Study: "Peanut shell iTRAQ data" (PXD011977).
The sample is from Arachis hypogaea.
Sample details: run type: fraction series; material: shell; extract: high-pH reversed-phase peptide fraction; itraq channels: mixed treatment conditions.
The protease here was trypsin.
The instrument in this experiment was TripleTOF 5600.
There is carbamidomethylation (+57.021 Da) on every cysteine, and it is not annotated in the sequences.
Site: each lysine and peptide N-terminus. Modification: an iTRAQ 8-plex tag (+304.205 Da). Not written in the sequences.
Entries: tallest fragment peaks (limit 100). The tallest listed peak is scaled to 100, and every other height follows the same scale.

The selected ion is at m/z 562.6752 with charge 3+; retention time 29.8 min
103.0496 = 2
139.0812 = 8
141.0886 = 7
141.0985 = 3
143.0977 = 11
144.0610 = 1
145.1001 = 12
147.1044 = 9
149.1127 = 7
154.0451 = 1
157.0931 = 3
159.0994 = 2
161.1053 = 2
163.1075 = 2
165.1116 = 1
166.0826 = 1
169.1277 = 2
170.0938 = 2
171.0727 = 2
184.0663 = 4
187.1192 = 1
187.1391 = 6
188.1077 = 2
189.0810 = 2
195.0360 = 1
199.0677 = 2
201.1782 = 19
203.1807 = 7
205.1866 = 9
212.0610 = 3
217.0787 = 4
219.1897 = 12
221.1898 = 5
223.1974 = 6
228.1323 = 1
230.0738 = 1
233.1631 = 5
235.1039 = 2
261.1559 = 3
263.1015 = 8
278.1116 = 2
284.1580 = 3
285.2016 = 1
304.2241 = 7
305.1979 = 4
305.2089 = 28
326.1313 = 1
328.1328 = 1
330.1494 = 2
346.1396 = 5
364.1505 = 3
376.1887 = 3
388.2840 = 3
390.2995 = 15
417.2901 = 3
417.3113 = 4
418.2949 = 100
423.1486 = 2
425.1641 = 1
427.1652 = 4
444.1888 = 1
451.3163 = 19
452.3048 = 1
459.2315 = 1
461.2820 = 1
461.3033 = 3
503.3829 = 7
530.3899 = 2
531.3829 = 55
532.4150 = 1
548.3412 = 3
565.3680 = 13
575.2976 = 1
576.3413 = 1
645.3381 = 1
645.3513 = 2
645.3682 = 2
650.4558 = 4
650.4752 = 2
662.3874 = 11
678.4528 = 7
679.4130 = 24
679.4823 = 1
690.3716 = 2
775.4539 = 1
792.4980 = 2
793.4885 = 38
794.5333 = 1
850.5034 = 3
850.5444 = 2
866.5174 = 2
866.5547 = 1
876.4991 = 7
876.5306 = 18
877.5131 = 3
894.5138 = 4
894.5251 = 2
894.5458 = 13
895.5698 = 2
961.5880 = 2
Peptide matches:
- ILFDTINNK [99%]
PTMs: only the fixed ones
Elemental formula: C63[13C]14H128N18[15N]2O21
Calculated mass: 1684.9973 Da
Precursor error: +3.8 ppm
Explained intensity: 51%
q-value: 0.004
Observed mass: 1685.004 Da
Peak identities: 263.1015 = internal-FD, 346.1396 = internal-FDT-H2O, 364.1505 = internal-FDT, 376.1887 = internal-LFD, 390.2995 = a1, 418.2949 = b1, 451.3163 = y1, 503.3829 = a2, 531.3829 = b2, 548.3412 = y2-NH3, 565.3680 = y2, 650.4558 = a3, 662.3874 = y3-NH3, 678.4528 = b3, 679.4130 = y3, 775.4539 = b4-H2O, 792.4980 = y4, 793.4885 = b4, 876.4991 = b5-H2O, 894.5251 = b5